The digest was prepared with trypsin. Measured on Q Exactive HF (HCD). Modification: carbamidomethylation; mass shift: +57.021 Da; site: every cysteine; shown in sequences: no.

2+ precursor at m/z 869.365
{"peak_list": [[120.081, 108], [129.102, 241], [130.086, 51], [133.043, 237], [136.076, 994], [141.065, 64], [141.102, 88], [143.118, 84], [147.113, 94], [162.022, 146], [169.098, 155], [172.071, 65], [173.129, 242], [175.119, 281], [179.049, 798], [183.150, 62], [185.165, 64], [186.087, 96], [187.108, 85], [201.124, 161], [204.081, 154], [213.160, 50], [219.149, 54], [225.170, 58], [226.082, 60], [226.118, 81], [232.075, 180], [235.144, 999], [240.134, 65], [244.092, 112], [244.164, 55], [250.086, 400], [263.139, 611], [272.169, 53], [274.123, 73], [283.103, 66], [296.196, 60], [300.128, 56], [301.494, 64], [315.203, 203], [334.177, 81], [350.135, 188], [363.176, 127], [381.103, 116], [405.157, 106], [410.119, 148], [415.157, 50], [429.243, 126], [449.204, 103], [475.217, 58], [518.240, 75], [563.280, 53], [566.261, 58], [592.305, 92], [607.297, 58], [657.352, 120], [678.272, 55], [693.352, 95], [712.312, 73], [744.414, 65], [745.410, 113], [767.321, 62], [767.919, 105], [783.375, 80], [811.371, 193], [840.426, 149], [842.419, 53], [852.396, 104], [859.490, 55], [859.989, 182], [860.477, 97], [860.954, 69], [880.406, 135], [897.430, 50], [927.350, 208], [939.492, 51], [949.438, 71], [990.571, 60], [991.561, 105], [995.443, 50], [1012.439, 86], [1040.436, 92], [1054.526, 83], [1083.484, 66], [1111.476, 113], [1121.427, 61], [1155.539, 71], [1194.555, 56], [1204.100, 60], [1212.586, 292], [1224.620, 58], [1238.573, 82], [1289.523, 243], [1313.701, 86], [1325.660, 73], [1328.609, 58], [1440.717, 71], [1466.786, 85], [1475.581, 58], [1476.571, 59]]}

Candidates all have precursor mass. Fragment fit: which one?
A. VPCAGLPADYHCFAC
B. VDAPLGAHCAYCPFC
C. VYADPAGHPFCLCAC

Answer: C
Matched b and y ions stand at 2 for A, 3 for B and 12 for C.

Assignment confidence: 99%
Ions assigned:
  179.05 y1
  250.09 y2
  410.12 y3
  927.35 y7
  1121.43 y9
  1289.52 y11
  1475.58 y13
  263.14 b2
  334.18 b3
  449.20 b4
  811.37 b8
  1328.61 b12
  232.08 y2-18
  235.14 a2
  783.38 a8
  226.12 int(PAG)
  350.14 int(YAD)
  363.18 int(PAGH)
  405.16 int(PFC)
  518.24 int(PFCL)
  607.30 int(PAGHPF)
  678.27 int(PFCLC)
  120.08 imm(F)
  133.04 imm(C(cam))
  136.08 imm(Y)